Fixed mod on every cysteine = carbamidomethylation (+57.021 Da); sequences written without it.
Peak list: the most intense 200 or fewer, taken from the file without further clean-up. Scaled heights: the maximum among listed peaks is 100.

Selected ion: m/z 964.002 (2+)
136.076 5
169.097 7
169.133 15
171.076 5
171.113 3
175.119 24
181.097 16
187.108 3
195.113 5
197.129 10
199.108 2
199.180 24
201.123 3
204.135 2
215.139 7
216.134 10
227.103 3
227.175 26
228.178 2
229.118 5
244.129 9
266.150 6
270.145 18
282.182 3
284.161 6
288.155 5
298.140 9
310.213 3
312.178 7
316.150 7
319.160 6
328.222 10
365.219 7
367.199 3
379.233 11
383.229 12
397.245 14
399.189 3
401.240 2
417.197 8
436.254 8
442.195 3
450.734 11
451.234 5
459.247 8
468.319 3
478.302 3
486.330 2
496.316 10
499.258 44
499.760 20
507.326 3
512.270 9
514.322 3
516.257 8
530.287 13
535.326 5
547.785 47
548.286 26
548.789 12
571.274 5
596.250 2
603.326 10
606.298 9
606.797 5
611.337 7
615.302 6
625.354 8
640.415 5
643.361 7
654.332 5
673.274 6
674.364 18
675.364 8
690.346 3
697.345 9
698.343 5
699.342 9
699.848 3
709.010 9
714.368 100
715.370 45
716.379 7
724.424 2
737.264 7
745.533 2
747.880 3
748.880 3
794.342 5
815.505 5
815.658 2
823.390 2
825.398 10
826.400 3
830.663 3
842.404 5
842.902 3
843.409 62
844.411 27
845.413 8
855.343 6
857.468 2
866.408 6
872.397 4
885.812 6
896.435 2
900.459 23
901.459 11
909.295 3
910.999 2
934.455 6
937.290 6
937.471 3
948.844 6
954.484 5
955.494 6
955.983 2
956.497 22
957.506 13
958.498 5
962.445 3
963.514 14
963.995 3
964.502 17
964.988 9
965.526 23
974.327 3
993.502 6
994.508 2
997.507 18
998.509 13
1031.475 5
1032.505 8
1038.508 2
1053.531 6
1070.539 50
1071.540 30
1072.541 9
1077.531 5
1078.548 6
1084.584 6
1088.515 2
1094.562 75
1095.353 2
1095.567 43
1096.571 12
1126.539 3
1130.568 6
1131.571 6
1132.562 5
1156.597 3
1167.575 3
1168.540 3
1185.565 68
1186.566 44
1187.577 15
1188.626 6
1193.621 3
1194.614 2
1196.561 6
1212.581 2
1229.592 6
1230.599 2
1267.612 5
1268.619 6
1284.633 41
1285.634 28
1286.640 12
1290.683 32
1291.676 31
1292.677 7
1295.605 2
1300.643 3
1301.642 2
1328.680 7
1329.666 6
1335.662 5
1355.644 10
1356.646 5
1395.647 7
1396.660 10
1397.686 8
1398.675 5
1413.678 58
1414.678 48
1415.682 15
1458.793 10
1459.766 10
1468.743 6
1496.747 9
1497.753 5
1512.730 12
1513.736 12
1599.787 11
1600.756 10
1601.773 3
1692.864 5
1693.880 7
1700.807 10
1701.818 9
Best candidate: LLTSVEVDNIEPSAFHR
Assignment confidence: confident, 99%
Explained intensity: 51%
Cleavages seen: 14 of 16
Protein's organism: Homo sapiens
Precursor neutral mass: 1925.989 Da
Order not fixed by the main ion series: P12-S13
Identified fragments: 169.10 [internal-SV-H2O] | 175.12 [y1] | 187.11 [internal-SV] | 197.13 [internal-LT-H2O] | 199.11 [internal-EP-CO] | 199.18 [a2] | 201.12 [internal-VE-CO] | 215.14 [internal-LT] | 227.10 [internal-EP] | 227.18 [b2] | 228.18 [b2 isotope] | 229.12 [internal-VE] | 270.15 [internal-TSV-H2O] | 288.16 [internal-TSV] | 298.14 [internal-SVE-H2O] | 310.21 [b3-H2O] | 312.18 [y2] | 316.15 [internal-SVE] | 328.22 [b3] | 397.25 [b4-H2O] | 401.24 [internal-LTSV] | 417.20 [internal-TSVE] | 459.25 [y3] | 486.33 [a5] | 496.32 [b5-H2O] | 512.27 [y4-H2O] | 514.32 [b5] | 530.29 [y4] | 625.35 [b6-H2O] | 643.36 [b6] | 697.35 [y6-NH3] | 698.34 [y6-NH3 isotope] | 714.37 [y6] | 715.37 [y6 isotope] | 716.38 [y6 2nd isotope] | 724.42 [b7-H2O] | 747.88 [y13-H2O++] | 825.40 [y7-H2O] | 826.40 [y7-H2O isotope] | 842.40 [y15-NH3++] | 842.90 [y15-NH3++ isotope] | 843.41 [y7] | 844.41 [y7 isotope] | 845.41 [y7 2nd isotope] | 857.47 [b8] | 954.48 [b9-NH3] | 955.49 [prec-NH3++] | 956.50 [y8] | 957.51 [y8 isotope] | 964.00 [prec++] | 1070.54 [y9] | 1071.54 [y9 isotope] | 1072.54 [y9 2nd isotope] | 1084.58 [b10] | 1168.54 [y10-NH3] | 1185.57 [y10] | 1186.57 [y10 isotope] | 1187.58 [y10 2nd isotope] | 1267.61 [y11-NH3] | 1268.62 [y11-NH3 isotope] | 1284.63 [y11] | 1285.63 [y11 isotope] | 1286.64 [y11 2nd isotope] | 1395.65 [y12-H2O] | 1396.66 [y12-NH3] | 1413.68 [y12] | 1414.68 [y12 isotope] | 1415.68 [y12 2nd isotope] | 1468.74 [b14] | 1512.73 [y13] | 1513.74 [y13 isotope] | 1599.79 [y14] | 1700.81 [y15] | 1701.82 [y15 isotope]

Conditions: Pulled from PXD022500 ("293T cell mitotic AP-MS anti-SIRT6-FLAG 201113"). Sample species: Homo sapiens. The sample: strain: HEK293T; material: cells; treatment: paclitaxel (mitotic arrest); time: mitosis; medium: DMEM with 10% fetal bovine serum; extract: anti-FLAG immunoprecipitation, in-gel digest. Enzyme used for proteolysis: trypsin. The measurements used Q Exactive HF as the mass spectrometer and HCD for fragmentation.